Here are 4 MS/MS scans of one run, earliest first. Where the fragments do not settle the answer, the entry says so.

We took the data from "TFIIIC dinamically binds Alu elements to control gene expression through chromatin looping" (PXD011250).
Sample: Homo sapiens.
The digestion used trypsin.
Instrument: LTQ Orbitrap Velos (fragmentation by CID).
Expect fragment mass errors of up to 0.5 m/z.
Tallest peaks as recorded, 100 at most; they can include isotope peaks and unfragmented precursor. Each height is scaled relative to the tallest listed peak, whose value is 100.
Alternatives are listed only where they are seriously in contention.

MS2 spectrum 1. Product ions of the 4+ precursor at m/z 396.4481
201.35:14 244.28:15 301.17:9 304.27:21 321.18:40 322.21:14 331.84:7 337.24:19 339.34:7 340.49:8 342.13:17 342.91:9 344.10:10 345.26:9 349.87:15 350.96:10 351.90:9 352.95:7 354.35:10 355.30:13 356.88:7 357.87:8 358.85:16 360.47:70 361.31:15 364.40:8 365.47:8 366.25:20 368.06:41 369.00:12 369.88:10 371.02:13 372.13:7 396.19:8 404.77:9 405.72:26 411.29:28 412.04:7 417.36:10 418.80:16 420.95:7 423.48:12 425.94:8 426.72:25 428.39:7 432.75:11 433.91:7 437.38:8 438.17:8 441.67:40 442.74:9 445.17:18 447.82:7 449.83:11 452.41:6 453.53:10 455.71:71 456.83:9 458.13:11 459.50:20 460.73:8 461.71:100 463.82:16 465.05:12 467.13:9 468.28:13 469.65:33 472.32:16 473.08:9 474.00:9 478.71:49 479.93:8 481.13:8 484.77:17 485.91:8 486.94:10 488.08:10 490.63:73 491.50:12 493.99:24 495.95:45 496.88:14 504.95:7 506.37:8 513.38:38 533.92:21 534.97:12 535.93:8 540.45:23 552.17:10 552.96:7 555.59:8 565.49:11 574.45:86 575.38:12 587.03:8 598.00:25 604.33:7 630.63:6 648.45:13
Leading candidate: EAATSTLGGLGFSSER, 90%
Explained intensity: 7%; Species: Homo sapiens; Order not fixed by the main ion series: E1-L7, G9-S14, E15-R16
Annotation: 304.27 -> y2+ +ER, 426.72 -> y8++, 455.71 -> y9++ +G

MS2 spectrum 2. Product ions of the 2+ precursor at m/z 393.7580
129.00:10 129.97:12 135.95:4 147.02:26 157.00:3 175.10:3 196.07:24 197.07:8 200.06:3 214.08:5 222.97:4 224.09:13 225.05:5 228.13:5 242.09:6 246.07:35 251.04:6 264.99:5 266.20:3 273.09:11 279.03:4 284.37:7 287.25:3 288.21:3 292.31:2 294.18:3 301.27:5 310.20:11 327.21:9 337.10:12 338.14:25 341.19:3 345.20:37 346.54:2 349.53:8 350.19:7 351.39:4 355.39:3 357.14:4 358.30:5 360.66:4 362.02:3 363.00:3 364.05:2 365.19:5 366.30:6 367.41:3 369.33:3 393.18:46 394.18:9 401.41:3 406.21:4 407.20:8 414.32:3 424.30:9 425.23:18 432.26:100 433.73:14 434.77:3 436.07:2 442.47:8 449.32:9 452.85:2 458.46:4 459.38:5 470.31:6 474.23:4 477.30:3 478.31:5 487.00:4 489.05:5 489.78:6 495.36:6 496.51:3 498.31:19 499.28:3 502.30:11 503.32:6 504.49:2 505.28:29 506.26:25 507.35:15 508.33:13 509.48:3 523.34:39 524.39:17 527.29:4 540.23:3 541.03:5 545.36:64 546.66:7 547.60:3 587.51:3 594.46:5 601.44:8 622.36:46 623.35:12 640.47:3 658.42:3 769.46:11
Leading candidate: QLLSVVK, 99%
Explained intensity: 48%; Species: Homo sapiens; Order not fixed by the main ion series: none
Annotation: 147.02 -> y1+ +K, 246.07 -> y2+ +V, 345.20 -> y3+ +V, 432.26 -> y4+ +S, 545.36 -> y5+ +L, 273.09 -> y5++, 658.42 -> y6+ +L, 242.09 -> b2+ +QL, 129.00 -> y1-H2O+, 228.13 -> y2-H2O+, 527.29 -> y5-H2O+, 224.09 -> b2-H2O+, 337.10 -> b3-H2O+, 338.14 -> b3-NH3+, 424.30 -> b4-H2O+, 425.23 -> b4-NH3+, 523.34 -> b5-H2O+, 622.36 -> b6-H2O+, 214.08 -> a2+, 327.21 -> a3+ or y3-H2O+, 524.39 -> b5-H2O+ isotope

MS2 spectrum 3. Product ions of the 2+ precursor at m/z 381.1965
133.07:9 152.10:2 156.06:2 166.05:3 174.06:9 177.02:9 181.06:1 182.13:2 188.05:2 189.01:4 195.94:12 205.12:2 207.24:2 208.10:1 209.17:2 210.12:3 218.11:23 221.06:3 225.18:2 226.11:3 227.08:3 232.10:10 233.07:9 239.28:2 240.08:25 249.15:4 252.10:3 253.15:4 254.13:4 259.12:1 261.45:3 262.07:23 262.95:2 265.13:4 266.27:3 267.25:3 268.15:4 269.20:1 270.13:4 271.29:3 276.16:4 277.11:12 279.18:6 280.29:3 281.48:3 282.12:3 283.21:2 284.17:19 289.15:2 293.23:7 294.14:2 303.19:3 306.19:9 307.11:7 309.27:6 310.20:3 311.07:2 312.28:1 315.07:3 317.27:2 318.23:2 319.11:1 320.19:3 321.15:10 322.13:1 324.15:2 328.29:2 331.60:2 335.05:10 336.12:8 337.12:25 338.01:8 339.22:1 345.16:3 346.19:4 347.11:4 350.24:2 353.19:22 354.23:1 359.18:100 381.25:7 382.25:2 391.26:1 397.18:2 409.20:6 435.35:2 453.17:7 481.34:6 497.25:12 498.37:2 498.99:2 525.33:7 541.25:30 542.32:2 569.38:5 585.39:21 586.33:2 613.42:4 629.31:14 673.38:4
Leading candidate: unassigned

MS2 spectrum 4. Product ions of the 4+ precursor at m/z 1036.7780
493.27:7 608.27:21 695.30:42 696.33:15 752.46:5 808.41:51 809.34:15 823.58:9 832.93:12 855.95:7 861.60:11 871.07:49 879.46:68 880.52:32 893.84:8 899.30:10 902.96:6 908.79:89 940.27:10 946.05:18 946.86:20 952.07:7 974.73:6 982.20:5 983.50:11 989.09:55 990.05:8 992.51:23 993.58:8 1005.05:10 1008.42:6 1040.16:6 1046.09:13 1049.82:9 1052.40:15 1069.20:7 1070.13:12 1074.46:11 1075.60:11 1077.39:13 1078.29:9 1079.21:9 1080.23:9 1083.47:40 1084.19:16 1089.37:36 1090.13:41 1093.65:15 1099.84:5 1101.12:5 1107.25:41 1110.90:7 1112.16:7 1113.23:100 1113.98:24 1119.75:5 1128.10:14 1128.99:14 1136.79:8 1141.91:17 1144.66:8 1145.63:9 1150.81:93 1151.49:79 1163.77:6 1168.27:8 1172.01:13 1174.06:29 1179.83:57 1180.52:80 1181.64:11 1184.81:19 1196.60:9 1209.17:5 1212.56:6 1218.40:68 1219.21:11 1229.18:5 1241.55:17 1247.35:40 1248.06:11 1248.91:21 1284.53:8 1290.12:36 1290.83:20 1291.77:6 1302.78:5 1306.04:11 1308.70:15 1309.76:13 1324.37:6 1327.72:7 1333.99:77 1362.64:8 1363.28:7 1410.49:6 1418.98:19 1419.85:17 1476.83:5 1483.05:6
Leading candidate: DQTRKEDELNSVDDIHFLVLQNLIQSTLALSDSQMK, 99%
Explained intensity: 48%; Species: Homo sapiens; Order not fixed by the main ion series: D1-D14, I15-V19, L20-Q21, N22-L23, Q34-K36
Annotation: 493.27 -> y4+, 608.27 -> y5+ +D, 695.30 -> y6+ +S, 808.41 -> y7+ +L, 879.46 -> y8+ +A, 992.51 -> y9+ +L, 1093.65 -> y10+ +T, 1180.52 -> y11+ +S, 1308.70 -> y12+ +Q, 823.58 -> b14++, 1128.10 -> b19++, 1248.91 -> b21++ +LQ, 908.79 -> b23+++ +NL, 1418.98 -> b24++ +I, 989.09 -> b25+++ +Q, 1089.37 -> b28+++ +STL, 1113.23 -> b29+++ +A, 1150.81 -> b30+++ +L, 1179.83 -> b31+++ +S, 1247.35 -> b33+++ +DS, 1212.56 -> b10-NH3+, 1184.81 -> b20++ or y21-H2O++, 696.33 -> y6+ isotope, 809.34 -> y7+ isotope, 880.52 -> y8+ isotope, 993.58 -> y9+ isotope, 1181.64 -> y11+ isotope, 1309.76 -> y12+ isotope